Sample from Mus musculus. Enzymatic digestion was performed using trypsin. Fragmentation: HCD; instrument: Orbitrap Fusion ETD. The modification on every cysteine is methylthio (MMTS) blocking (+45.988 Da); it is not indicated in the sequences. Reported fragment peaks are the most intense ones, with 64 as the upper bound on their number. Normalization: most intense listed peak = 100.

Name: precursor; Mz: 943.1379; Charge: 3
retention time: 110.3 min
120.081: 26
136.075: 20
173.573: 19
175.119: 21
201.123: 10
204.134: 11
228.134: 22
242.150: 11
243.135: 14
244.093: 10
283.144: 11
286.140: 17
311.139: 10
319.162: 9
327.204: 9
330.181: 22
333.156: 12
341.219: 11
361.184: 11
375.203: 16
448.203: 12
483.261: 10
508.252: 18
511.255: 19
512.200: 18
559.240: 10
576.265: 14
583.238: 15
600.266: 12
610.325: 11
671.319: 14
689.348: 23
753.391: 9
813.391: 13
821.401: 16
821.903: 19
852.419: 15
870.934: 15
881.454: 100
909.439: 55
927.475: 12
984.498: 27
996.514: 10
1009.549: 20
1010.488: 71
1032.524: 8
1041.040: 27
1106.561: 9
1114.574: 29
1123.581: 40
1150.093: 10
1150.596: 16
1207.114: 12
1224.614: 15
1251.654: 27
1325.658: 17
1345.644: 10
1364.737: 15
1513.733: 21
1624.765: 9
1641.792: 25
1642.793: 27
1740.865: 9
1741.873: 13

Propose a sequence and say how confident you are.
GDLENAFLNLVQCIQNKPLYFADR
Certainty: 0.99

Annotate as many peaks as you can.
881.454 [y7], 1114.574 [y18^2], 1041.040 [y17^2], 984.498 [y16^2], 1642.793 [y13 iso1], 1251.654 [y10], 120.081 [F immonium], 1641.792 [y13], 228.134 [int(LN)], 1513.733 [y12], 175.119 [y1], 1009.549 [y8], 136.075 [Y immonium], 821.903 [y13^2 iso1], 508.252 [y4], 512.200 [b5-NH3], 286.140 [b3], 1150.596 [y19^2 iso1], 821.401 [y13^2], 375.203 [int(FLN)], 1364.737 [y11], 583.238 [b6-NH3], 870.934 [y14^2], 243.135 [int(LE)], 671.319 [y5], 1741.873 [y14 iso1], 1207.114 [y20^2], 333.156 [int(NAF)], 927.475 [y15^2], 600.266 [b6], 283.144 [int(YF-CO)], 341.219 [int(LNL)], 361.184 [y3], 242.150 [int(IQ)], 311.139 [int(YF)], 244.093 [int(EN)], 1150.093 [y19^2], 1106.561 [y9-NH3], 327.204 [int(NLV)], 1624.765 [y13-NH3], 1740.865 [y14], 1032.524 [y17-NH3^2]
Another precursor seems to contribute: VTFYVNENGQCSLTTITGYLQEDGK, charge 3, m/z 942.77; its peaks: 201.123 [b2], 204.134 [y2], 319.162 [y3], 448.203 [y4], 511.255 [b4], 576.265 [y5], 610.325 [b5], 689.348 [y6], 909.439 [y8], 1010.488 [y9], 1224.614 [y11], 1325.658 [y12]